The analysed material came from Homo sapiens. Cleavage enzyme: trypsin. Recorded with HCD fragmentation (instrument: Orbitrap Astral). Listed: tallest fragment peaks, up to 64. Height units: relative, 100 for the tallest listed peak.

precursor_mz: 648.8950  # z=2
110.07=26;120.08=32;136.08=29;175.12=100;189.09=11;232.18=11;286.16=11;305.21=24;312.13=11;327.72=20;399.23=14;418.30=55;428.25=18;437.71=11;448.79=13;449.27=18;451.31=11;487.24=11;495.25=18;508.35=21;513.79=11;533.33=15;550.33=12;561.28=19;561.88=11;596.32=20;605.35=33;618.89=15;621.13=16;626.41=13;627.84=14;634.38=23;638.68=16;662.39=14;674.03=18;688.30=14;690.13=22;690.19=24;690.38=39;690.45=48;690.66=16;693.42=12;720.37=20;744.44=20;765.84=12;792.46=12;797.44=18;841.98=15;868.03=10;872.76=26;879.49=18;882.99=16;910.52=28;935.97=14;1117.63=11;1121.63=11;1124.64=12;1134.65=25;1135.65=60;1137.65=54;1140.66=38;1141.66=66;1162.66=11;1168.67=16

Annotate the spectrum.
175.12: y1 +R
792.46: y6
879.49: y7 +S
418.30: b1 +(+304.21)-L
634.38: b3 +SE
797.44: b4 +Y
910.52: b5 +I
136.08: imm. Y
305.21: cleaved tag

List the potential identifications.
(+304.21)-LSEYIVLR (confident, 98%)

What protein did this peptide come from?
Neuron navigator 2 (NAV2, Q8IVL1), residues 2170 to 2177.

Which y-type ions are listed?
y1, y6 and y7.

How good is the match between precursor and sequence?
The deviation from the calculated m/z of 648.8960 is -1.5 ppm.